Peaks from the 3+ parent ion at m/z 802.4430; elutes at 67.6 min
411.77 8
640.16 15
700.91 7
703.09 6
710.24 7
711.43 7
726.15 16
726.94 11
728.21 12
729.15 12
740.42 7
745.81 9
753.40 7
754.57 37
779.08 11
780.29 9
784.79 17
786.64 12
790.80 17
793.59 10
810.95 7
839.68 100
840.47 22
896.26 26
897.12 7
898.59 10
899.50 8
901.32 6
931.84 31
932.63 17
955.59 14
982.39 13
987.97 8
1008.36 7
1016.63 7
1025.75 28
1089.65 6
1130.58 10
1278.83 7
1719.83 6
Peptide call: GIGQSTAIGIGGDPIIGTTHIDALK
Confidence: 0.90
Other contenders: none close
Mods: none
Molecular formula: C105H177N29O35
Calculated mass: 2404.2962 Da
Error: +4.6 ppm
Matched intensity: 57%
Precursor neutral mass: 2404.307 Da
Stretches of unproven order: G1-G3, I10-D13, P14-L24
Peak annotations:
| m/z | ion |
|---|---|
| 839.68 | y17++ |
| 754.57 | y15++ or b17++ |
| 931.84 | y19++ |
| 1025.75 | y21++ |
| 896.26 | y18++ |
| 726.15 | y14++ or b16++ |
| 640.16 | y12++ |
| 955.59 | y9 or b11 |
| 982.39 | y20++ |
| 898.59 | y8 or b10 |
| 1130.58 | b24++ |
| 1016.63 | y21-H2O++ |
| 1278.83 | y12 |
| 810.95 | y16++ |
| 1089.65 | y22++ |

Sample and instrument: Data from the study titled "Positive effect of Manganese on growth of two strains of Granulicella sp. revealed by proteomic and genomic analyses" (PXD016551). The specimen is from Granulicella sp. Sample conditions: strain: WH15; genome: CP042596; material: cells (cytosolic protein extract); time: day 4 of growth; medium: PSYL5 medium. The enzyme used for digestion was trypsin. Spectra from LTQ Orbitrap Velos, fragmentation method CID. Low-resolution MS/MS; allow 0.5 m/z on fragment masses.